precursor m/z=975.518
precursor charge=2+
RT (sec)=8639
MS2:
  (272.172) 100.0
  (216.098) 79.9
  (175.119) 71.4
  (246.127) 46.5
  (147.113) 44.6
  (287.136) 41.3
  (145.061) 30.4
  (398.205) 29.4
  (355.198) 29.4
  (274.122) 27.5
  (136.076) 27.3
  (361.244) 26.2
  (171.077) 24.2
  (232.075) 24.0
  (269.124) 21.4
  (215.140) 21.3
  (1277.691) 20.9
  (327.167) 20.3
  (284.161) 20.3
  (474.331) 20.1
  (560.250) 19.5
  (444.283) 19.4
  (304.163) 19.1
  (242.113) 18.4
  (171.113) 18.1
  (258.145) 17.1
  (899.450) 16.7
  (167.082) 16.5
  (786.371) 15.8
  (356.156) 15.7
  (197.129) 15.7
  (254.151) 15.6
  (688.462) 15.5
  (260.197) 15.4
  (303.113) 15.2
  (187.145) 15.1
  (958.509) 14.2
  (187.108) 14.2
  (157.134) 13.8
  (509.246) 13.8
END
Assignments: b3 216.098; y1 147.113; b4 287.136; b2 145.061; y3 361.244; b4-H2O 269.124; y13 1277.691; y4 474.331; b6 560.250; y6 688.462; y2 260.197; int(AAC[+57.0215]) 303.113
Sequence: SGAAC[+57.0215]LLGTTSAGDTLLTIK
Match probability: 99%
Modifications: carbamidomethylation on C5 | Share of listed intensity explained: 33% | Cleavages seen: 10 of 19 | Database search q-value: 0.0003 | Specificity: one end was not made by the enzyme | Residues the ladder does not order: S1-G2, C5-L6, G8-D14, T15-L16

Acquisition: The biological source of the sample is Chlamydomonas reinhardtii. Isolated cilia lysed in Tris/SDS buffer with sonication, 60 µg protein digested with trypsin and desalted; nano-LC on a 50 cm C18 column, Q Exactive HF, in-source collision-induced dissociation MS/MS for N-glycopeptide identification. Sample conditions: strain: M32; genotype: wild type; material: isolated cilia. Protease used: trypsin. These are HCD spectra acquired on Q Exactive HF.